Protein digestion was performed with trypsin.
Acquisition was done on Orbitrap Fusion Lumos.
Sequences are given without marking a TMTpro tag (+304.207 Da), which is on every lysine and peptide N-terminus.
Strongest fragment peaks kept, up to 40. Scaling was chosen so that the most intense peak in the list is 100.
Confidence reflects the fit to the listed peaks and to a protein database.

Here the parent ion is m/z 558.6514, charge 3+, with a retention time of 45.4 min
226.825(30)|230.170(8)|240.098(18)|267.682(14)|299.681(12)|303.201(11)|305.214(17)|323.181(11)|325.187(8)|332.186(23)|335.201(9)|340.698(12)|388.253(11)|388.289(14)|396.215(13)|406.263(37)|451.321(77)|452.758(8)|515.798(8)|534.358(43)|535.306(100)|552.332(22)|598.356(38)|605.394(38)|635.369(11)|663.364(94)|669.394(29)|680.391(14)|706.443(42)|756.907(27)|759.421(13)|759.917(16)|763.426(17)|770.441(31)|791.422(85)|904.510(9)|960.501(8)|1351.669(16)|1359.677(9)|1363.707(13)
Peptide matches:
- TEQQLTAM(ox)K (0.99)
Formula: C59[13C]14H126N14[15N]4O23S
Calculated mass: 1672.9315 Da
Backbone bonds with an ion: 8 of 8
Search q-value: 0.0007
Neutral mass: 1672.932 Da
Assigned peaks: b2 (535.306), b3 (663.364), b4 (791.422), y1 (451.321), y2-CH4SO (534.358), y4-CH4SO (706.443), y3-CH4SO (605.394), y2 (598.356), b1 (406.263), y4 (770.441), y3 (669.394), a4 (763.426), cleaved tag (305.214), y2-CH4SO^2 (267.682), y2^2 (299.681), y3-CH4SO^2 (303.201), a3 (635.369), b5 (904.510), y3^2 (335.201)